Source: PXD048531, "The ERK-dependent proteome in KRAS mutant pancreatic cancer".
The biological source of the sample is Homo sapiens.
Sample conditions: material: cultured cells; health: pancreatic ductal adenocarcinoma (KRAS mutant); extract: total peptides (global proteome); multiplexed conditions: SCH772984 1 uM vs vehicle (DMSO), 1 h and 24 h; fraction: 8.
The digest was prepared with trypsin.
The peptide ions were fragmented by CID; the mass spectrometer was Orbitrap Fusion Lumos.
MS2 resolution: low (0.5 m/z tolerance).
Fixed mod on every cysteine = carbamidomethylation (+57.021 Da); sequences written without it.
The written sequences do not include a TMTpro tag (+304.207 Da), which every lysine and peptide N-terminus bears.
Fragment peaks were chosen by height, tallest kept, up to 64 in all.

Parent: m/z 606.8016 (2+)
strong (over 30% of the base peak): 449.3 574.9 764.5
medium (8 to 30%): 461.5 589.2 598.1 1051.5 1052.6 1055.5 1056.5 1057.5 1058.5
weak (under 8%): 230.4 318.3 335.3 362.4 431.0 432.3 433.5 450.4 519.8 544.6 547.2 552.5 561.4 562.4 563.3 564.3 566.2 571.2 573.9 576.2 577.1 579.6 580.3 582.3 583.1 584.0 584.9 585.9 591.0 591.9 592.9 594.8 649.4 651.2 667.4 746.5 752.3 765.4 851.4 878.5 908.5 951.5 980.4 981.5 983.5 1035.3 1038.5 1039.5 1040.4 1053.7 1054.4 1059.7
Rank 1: GVTSDNCR - secure
Chemical formula: C41[13C]7H82N14[15N]2O18S; Theoretical neutral mass: 1211.5889 Da; Precursor error: -0.2 ppm; Intensity explained: 37%; Bonds covered: 7 of 7; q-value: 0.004; Source protein: Ribonuclease inhibitor (RNH1, P13489); Residues: 210-217; Taxon: Homo sapiens; Precursor neutral mass: 1211.589 Da; Specificity: one end was not made by the enzyme; Order taken from the database: none
Fragment matches: 449.3 [y3] | 764.5 [b5] | 598.1 [prec-H2O++] | 461.5 [b2] | 752.3 [y6] | 562.4 [b3] | 765.4 [b5 M+1] | 1038.5 [b7] | 362.4 [b1] | 878.5 [b6] | 450.4 [y3 M+1] | 851.4 [y7] | 649.4 [b4] | 563.3 [b3 M+1] | 1039.5 [b7 M+1]